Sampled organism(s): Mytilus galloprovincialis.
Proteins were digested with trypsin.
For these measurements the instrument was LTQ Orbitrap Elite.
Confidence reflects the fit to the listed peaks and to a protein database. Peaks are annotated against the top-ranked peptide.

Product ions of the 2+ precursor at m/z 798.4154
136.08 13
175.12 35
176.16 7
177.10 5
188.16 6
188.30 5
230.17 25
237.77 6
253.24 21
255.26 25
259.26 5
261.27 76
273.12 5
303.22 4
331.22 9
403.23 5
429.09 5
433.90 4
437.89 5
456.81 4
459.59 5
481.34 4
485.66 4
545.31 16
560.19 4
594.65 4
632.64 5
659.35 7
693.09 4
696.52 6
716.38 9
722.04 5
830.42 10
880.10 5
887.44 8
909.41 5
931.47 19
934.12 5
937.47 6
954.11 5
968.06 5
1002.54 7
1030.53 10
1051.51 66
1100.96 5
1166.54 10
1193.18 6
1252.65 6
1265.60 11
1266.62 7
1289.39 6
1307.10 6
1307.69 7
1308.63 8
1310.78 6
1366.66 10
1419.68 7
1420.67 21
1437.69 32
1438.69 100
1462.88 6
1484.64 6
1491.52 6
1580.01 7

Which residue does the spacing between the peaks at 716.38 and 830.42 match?
That is a gap of 114.04, so it matches asparagine (N) (residue mass 114.04).

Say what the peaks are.
1051.51: y(10)
175.12: y(1)
230.17: whole tag
931.47: b(8)
545.31: b(3)
136.08: immonium Y
1265.60: y(12)
830.42: b(7)
1166.54: y(11)
1030.53: b(9)
716.38: b(6)
331.22: b(1)
1002.54: a(9)
659.35: b(5)
937.47: y(8)
403.23: y(3)
273.12: y(2)-NH3
303.22: a(1)

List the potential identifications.
1. (tmt)-TVDGGGNTVYLDR | secure